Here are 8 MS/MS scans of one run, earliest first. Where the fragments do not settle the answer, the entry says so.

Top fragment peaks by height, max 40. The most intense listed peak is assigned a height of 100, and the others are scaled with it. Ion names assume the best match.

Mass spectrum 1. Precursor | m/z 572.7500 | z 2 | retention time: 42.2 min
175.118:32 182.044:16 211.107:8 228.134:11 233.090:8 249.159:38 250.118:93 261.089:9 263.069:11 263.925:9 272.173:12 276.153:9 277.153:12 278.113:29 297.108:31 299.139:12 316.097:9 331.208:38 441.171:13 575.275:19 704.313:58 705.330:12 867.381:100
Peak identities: y1 (175.118), a2 (250.118), b2-NH3 (261.089), b2 (278.113), y3 (331.208), b3 (441.171), y5 (575.275), y6 (704.313), y7 (867.381)
Peptide: NYYEEDGVR 0.90
Mods: none
Theoretical neutral mass: 1143.4833 Da
Cleavages seen: 5 of 8

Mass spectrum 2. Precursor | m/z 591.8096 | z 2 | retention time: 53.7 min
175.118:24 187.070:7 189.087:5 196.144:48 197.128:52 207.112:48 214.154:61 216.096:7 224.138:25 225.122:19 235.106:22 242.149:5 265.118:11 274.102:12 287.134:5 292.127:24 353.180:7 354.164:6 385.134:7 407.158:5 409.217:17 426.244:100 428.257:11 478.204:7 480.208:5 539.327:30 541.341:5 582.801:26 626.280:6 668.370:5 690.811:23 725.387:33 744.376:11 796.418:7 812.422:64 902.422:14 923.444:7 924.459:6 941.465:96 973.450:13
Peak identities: y1 (175.118), int(GE) (187.070), a2 (214.154), b2-H2O (224.138), b2-NH3 (225.122), b2 (242.149), int(ESG) (274.102), b3-H2O (353.180), b3-NH3 (354.164), y4-NH3 (409.217), y4 (426.244), y5 (539.327), parent-H2O++ (582.801), b6-H2O (626.280), y6 (668.370), y7 (725.387), y8 (812.422), y9 (941.465)
Peptide: QIESGEIPGPR 0.99
Mods: none
Theoretical neutral mass: 1181.6041 Da
Cleavages seen: 7 of 10

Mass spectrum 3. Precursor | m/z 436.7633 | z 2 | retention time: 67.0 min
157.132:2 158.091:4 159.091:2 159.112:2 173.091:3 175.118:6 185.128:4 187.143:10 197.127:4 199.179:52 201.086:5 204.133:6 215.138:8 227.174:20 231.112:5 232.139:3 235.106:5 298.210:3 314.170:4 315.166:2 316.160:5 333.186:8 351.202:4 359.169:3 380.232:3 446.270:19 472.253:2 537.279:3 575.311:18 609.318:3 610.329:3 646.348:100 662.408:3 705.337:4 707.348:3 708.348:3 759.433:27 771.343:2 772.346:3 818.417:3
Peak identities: int(LA-CO) (157.132), y1-NH3 (158.091), int(AE-CO) (173.091), y1 (175.118), int(LA) (185.128), int(LT-CO) (187.143), int(LT-H2O) (197.127), a2 (199.179), int(AE) (201.086), int(LT) (215.138), b2 (227.174), y2 (232.139), b3 (298.210), int(LAE) (314.170), y6-NH3++ (315.166), y3-NH3 (316.160), y3 (333.186), y4 (446.270), y5 (575.311), y6 (646.348), y7 (759.433)
Peptide: ILAELTGR 0.99
Mods: none
Theoretical neutral mass: 871.5127 Da
Cleavages seen: 7 of 7

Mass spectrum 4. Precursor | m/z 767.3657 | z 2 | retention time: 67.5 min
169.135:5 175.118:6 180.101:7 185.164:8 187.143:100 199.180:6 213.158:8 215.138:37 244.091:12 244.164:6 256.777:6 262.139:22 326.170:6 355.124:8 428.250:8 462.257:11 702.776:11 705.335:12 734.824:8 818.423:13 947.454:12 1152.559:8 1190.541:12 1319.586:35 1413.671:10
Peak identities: a2 (187.143), b2 (215.138), int(DQ) (244.091), y2 (262.139), b3-H2O (326.170), y4 (462.257), y6 (705.335), y7 (818.423), y8 (947.454), y10 (1190.541), y11 (1319.586)
Peptide: TLEDQEIQDTVDK 0.98
Mods: none
Theoretical neutral mass: 1532.7206 Da
Cleavages seen: 7 of 12

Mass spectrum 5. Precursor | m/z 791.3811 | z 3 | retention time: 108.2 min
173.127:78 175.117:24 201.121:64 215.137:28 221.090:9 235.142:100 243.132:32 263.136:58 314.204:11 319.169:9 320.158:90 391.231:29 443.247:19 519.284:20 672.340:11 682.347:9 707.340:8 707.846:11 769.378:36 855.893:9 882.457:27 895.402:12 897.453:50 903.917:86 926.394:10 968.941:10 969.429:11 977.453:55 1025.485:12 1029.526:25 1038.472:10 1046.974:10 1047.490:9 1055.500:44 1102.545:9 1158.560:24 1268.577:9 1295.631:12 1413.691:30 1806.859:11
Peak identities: no ion series assigned
Peptide: no peptide assigned

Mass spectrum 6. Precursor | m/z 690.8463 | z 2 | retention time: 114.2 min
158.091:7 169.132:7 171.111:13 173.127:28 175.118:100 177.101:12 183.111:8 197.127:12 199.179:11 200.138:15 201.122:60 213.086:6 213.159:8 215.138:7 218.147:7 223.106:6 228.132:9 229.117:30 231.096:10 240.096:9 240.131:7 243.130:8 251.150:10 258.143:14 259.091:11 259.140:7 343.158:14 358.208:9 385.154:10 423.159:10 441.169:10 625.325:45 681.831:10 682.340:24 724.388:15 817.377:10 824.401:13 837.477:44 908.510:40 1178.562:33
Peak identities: no ion series assigned
Peptide: none found

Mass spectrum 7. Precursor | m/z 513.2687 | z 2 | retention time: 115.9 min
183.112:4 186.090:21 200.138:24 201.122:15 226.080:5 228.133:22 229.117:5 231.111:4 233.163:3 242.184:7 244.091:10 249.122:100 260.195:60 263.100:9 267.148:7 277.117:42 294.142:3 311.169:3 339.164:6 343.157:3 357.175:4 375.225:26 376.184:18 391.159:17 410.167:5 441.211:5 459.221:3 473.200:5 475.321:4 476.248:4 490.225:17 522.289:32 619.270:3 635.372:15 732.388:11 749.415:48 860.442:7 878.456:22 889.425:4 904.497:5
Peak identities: int(NL-CO) (200.138), int(DL-CO) (201.122), int(EN-H2O) (226.080), int(NL) (228.133), int(DL) (229.117), y2-H2O (242.184), int(EN) (244.091), a2 (249.122), y2 (260.195), int(FD) (263.100), b2 (277.117), int(ENL-H2O) (339.164), int(ENL) (357.175), y3 (375.225), int(LFD) (376.184), b3 (391.159), int(NLFD) (490.225), y4 (522.289), y5 (635.372), y6-NH3 (732.388), y6 (749.415), y7-H2O (860.442), y7 (878.456)
Peptide: FENLFDLK 0.98
Mods: none
Theoretical neutral mass: 1024.5229 Da
Cleavages seen: 6 of 7

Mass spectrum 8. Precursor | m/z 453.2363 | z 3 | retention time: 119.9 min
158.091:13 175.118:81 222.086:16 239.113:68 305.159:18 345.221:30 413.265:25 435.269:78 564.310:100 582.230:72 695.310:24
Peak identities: y1-NH3 (158.091), y1 (175.118), b2 (239.113), y2-NH3 (305.159), y3 (435.269), y4 (564.310), b5 (582.230), b6 (695.310)
Peptide: THPDMLVELFR 0.99
Mods: none
Theoretical neutral mass: 1356.6860 Da
Cleavages seen: 6 of 10

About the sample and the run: The proteins had been digested by trypsin. Instrument used: Q Exactive.